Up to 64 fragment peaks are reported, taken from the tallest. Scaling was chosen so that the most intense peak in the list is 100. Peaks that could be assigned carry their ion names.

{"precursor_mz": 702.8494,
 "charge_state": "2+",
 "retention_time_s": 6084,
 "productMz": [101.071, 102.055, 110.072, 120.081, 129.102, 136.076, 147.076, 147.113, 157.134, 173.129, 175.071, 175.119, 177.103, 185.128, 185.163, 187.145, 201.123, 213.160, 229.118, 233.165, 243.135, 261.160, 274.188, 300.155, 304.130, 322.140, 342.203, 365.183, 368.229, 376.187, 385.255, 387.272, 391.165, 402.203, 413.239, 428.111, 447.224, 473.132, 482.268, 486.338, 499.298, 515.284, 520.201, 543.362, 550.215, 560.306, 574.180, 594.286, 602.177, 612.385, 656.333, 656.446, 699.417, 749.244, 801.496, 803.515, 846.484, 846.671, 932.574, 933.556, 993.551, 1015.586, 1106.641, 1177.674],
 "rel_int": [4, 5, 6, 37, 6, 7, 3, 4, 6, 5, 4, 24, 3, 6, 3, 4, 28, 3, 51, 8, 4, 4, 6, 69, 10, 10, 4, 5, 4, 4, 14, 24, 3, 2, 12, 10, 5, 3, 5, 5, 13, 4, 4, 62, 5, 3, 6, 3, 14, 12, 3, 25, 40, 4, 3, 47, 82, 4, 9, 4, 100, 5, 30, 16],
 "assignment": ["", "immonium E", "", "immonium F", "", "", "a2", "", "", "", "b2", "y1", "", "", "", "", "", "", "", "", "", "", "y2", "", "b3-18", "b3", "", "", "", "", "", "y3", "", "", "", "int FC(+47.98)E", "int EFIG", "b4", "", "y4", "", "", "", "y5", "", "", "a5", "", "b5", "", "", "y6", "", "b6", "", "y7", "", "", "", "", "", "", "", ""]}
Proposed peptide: SSFC(+47.98)EFIGVLVR (0.90)
Formula: C62H97N15O20S
Calculated mass: 1403.6755 Da
Intensity explained: 33%
Bonds covered: 10 of 11
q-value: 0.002
From protein: Cohesin subunit SA-2 (STAG2, Q8N3U4)
Species: Homo sapiens
Precursor neutral mass: 1403.684 Da

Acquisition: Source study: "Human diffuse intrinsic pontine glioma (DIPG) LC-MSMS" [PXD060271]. The sample analysed here came from Homo sapiens. Whole cell lysates pulled down with anti-Flag affinity gel; eluates run on SDS-PAGE, Coomassie-stained, all bands excised and in-gel digested; LC-MS/MS on Q Exactive HF; proteins searched against human UniProt at 1% FDR. The digestion used trypsin. Instrument: Q Exactive HF; fragmentation: HCD.